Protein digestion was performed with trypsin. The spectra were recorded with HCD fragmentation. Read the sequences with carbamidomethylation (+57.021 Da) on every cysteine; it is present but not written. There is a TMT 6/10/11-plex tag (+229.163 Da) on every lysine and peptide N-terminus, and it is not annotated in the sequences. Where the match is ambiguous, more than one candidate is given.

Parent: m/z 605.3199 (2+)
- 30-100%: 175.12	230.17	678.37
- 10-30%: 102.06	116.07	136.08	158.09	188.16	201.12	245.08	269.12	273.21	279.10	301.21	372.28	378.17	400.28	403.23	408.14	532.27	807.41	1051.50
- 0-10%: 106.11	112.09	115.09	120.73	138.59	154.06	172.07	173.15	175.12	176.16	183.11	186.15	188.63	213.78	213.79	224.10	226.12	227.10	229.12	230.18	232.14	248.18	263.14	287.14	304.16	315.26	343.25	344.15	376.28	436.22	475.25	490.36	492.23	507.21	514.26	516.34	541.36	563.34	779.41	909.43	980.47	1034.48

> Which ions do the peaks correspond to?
{"175.12": "y1 +R", "304.16": "y2 +E", "403.23": "y3 +V", "532.27": "y4 +E", "909.43": "y7 +VYD", "301.21": "b1 +A", "400.28": "b2 +V", "563.34": "b3 +Y", "678.37": "b4 +D", "807.41": "b5 +E", "158.09": "y1-NH3", "287.14": "y2-NH3", "514.26": "y4-H2O", "273.21": "a1", "372.28": "a2", "779.41": "a5", "201.12": "EV-CO internal", "229.12": "EV internal", "245.08": "DE internal", "263.14": "VY internal", "279.10": "YD internal", "344.15": "DEV internal", "378.17": "VYD internal", "408.14": "YDE internal", "507.21": "VYDE internal", "102.06": "E immonium", "112.09": "R-NH3 immonium", "136.08": "Y immonium", "230.17": "tag ion"}

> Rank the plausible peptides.
AVYDEVER
Assignment confidence: 0.99
Alternative assignments: nothing close

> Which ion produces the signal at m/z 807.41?
The peak at m/z 807.41 belongs to b5, i.e. the first 5 residues (AVYDE), charge 1+.